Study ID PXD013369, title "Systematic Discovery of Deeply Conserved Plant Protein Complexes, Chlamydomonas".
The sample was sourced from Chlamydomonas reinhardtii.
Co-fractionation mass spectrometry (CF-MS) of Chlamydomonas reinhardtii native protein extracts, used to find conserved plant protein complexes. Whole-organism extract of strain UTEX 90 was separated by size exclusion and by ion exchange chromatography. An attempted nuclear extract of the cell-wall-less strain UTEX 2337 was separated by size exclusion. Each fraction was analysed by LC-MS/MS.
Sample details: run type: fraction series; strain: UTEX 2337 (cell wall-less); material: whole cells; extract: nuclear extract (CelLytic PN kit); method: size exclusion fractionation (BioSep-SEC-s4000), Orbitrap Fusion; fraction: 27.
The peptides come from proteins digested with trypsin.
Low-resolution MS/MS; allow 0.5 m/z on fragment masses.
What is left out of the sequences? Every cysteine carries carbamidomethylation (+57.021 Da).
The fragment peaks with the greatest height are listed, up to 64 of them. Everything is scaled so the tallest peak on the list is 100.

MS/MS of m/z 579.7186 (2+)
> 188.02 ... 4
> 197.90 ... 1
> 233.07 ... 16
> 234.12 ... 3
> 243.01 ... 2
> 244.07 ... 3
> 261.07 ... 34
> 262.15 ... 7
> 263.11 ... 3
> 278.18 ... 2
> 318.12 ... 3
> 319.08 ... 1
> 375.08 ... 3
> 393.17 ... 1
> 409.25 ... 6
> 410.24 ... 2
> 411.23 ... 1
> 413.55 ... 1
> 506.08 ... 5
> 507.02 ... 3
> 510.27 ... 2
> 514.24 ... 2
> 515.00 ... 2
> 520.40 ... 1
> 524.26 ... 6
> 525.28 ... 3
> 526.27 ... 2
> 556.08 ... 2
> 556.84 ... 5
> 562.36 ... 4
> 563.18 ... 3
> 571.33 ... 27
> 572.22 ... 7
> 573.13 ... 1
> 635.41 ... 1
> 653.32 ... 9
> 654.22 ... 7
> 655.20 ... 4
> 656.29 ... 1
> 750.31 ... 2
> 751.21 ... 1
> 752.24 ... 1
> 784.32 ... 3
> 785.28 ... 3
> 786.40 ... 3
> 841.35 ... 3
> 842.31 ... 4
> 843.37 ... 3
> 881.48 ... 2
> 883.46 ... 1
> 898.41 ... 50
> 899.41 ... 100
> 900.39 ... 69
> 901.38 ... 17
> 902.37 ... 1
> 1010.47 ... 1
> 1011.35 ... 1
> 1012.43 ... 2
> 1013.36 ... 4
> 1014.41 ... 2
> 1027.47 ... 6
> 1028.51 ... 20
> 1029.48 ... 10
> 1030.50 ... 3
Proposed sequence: MEGGMEDMMK, probability 99%
PTMs: none; Elemental formula: C44H75N11O17S4; Theoretical neutral mass: 1157.4225 Da; Backbone bonds with an ion: 9 of 9; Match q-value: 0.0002; Precursor neutral mass: 1157.423 Da; Residues the ladder does not order: none
What each peak is:
278.18 y2 +MK
409.25 y3 +M
524.26 y4 +D
653.32 y5 +E
784.32 y6 +M
841.35 y7 +G
898.41 y8 +G
1027.47 y9 +E
514.24 y9++
261.07 b2 +ME
318.12 b3 +G
375.08 b4 +G
750.31 b7 +MED
1012.43 b9 +MM
233.07 a2
751.21 b7 M+1